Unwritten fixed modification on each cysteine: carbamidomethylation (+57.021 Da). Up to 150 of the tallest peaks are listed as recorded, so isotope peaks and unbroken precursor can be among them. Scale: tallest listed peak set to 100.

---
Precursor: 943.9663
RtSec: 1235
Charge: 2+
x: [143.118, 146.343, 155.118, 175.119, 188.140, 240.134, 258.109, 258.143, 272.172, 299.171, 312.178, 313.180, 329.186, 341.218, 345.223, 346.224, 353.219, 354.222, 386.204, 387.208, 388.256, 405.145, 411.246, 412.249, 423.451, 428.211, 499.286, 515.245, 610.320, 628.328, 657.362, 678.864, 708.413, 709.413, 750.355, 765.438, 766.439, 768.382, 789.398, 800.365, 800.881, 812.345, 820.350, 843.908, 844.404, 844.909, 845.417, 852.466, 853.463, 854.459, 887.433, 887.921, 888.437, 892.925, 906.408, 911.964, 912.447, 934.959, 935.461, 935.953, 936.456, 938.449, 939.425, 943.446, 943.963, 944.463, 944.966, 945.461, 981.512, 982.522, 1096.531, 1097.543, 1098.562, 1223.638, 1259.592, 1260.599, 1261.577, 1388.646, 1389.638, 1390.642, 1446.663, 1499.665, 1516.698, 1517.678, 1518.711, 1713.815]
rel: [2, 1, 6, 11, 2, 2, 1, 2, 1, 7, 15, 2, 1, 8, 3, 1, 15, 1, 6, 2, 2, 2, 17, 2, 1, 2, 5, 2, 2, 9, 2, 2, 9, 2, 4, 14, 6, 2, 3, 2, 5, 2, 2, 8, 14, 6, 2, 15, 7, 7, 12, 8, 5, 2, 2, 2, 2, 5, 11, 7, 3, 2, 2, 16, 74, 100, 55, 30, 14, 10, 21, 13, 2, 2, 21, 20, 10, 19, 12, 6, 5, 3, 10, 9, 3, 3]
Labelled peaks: 175.119 y1 +R, 312.178 y2 +H, 411.246 y3 +V, 708.413 y6 +PSI, 765.438 y7 +G, 852.466 y8 +S, 981.512 y9 +E, 1096.531 y10 +D, 1259.592 y11 +Y, 1388.646 y12 +E, 1516.698 y13 +Q, 499.286 b4, 628.328 b5 +E, 906.408 b7 +YD, 1499.665 y13-NH3, 750.355 y13-NH3^2+, 1713.815 y15-H2O, 353.219 b3-H2O, 610.320 b5-H2O, 934.959 precursor-H2O^2+, 935.461 precursor-NH3^2+, 943.963 precursor^2+, 258.109 internal-QE, 386.204 internal-KQE, 313.180 y2 isotope, 354.222 b3-H2O isotope, 387.208 internal-KQE isotope, 412.249 y3 isotope, 709.413 y6 isotope, 766.439 y7 isotope, 853.463 y8 isotope, 854.459 y8 2nd isotope, 944.463 precursor^2+ isotope, 944.966 precursor^2+ 2nd isotope, 945.461 precursor^2+ 3rd isotope, 982.522 y9 isotope, 1097.543 y10 isotope, 1260.599 y11 isotope, 1389.638 y12 isotope, 1390.642 y12 2nd isotope
Possible identities:
* (ac)-ISKQEYDESGPSIVHR, 98%
Modified residues: acetylation on the N-terminus
Monoisotopic mass: 1885.9170 Da
Mass error: +0.6 ppm
Matched intensity: 76%
Bonds covered: 11 of 15
Observed mass: 1885.918 Da

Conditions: This one is from Homo sapiens. Sample details: run type: fraction series; strain: Jurkat; material: cell lysate; extract: ubiquitinated peptides (COFRADIC enrichment); method: Q Exactive. Fragmentation type: HCD.